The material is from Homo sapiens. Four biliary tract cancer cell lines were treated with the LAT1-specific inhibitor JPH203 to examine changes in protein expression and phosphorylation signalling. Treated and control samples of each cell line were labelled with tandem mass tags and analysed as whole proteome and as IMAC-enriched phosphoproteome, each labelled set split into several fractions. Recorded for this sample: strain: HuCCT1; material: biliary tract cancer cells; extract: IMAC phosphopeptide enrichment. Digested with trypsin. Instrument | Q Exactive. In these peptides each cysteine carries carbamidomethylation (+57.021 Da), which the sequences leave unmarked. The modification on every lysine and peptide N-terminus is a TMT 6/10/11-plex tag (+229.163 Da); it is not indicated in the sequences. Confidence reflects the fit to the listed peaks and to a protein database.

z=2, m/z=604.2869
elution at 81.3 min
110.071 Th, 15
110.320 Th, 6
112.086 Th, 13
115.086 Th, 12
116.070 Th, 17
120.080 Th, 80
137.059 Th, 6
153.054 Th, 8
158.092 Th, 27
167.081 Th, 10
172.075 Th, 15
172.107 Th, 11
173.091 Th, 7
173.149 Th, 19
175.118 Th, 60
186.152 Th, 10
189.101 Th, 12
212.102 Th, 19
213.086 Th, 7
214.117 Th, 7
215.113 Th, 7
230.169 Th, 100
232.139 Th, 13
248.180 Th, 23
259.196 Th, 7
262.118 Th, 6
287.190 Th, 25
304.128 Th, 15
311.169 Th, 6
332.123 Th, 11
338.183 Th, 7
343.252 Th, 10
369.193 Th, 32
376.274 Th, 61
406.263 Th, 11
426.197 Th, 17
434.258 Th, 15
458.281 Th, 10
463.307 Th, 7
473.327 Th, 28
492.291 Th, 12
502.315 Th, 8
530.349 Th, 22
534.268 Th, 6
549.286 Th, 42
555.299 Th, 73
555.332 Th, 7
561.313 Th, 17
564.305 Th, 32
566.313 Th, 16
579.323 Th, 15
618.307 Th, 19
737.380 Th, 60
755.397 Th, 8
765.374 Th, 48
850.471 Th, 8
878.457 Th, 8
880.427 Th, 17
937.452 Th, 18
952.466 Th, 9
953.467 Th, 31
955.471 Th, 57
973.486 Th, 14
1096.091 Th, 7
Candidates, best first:
* GFDS(ph)FLGR | almost certain, 99%
Calculated mass: 1206.5637 Da; Precursor mass error: -3.7 ppm; Explained intensity: 44%; Protein: Utrophin (UTRN, P46939)
Fragment annotation: y1 +R (175.118), y2 +G (232.139), y4 +FL (492.291), b1 +G (287.190), b2 +F (434.258), b3 +D (549.286), y1-NH3 (158.092), y2-NH3 (215.113), y5-H3PO4 (561.313), b4-H3PO4 (618.307), b5-H3PO4 (765.374), b6-H3PO4 (878.457), a1 (259.196), a2 (406.263), p-H3PO4++ (555.299), imm R-NH3 (112.086), imm F (120.080), whole tag (230.169)